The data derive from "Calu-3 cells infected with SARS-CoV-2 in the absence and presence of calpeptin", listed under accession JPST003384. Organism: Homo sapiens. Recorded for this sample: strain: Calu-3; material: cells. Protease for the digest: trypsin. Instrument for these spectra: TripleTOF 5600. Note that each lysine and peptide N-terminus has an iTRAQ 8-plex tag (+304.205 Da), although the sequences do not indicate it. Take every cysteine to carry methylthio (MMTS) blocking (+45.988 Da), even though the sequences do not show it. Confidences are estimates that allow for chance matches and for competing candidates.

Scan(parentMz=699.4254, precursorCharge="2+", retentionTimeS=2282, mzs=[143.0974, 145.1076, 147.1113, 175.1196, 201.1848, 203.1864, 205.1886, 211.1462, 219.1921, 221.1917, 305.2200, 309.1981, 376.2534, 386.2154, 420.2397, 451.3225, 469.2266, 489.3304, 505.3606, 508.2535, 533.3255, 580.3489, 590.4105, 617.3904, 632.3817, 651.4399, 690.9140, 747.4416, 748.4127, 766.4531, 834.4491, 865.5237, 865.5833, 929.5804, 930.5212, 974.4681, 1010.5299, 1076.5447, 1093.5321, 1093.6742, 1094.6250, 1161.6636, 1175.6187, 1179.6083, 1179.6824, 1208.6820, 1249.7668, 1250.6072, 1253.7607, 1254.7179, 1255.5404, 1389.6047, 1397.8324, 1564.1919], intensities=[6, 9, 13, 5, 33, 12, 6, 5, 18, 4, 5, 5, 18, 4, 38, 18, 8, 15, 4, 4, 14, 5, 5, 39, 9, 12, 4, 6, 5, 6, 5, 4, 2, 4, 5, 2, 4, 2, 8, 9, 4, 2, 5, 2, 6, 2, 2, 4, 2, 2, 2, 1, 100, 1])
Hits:
  DIVDSIK [0.65]
  DLVDSLK [0.30]
Measured neutral mass: 1396.836 Da
Labelled peaks under the best match:
420.2397 → b1
451.3225 → y1
533.3255 → b2
651.4399 → y3
632.3817 → b3
766.4531 → y4
834.4491 → b5
690.9140 → p-NH3++
865.5237 → y5